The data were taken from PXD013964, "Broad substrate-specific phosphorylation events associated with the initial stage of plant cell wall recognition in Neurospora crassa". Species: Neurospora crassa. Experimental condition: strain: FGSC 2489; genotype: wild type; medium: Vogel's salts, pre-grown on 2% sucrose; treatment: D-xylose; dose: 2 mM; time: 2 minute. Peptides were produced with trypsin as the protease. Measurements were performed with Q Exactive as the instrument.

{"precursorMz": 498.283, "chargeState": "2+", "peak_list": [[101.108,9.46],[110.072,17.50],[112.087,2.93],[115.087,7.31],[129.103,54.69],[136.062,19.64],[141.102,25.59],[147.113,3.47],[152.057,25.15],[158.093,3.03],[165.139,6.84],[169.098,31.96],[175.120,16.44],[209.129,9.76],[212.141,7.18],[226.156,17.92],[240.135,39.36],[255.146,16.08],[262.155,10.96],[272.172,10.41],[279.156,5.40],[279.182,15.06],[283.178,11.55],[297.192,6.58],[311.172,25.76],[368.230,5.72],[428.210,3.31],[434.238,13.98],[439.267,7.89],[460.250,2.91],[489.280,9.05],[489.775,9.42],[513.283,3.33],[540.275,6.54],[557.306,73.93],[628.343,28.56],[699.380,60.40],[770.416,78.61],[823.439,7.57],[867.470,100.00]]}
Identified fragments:
y(1) +R	175.120
y(2) +P	272.172
y(4) +ST	460.250
y(5) +P	557.306
y(5)^2	279.156
y(6) +A	628.343
y(7) +A	699.380
y(8) +A	770.416
y(9) +P	867.470
y(9)^2	434.238
b(2) +KP	226.156
b(3) +A	297.192
b(4) +A	368.230
b(5) +A	439.267
y(1)-NH3	158.093
y(2)-NH3	255.146
y(5)-NH3	540.275
b(2)-NH3	209.129
b(3)-H2O	279.182
a(1)	101.108
p-H2O^2	489.280
p-NH3^2	489.775
internal PA-CO	141.102
internal PA	169.098
internal PAA	240.135
internal PAAA	311.172
R-NH3 immonium	112.087
Possible peptides:
1. KPAAAPSTPR (0.99)
Elemental formula: C43H74N14O13
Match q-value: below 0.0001
Source protein: Small ribosomal subunit protein mS46 (rsm28, Q7SG49)
Residues: 44-53
Organism: Neurospora crassa
Neutral mass: 994.551 Da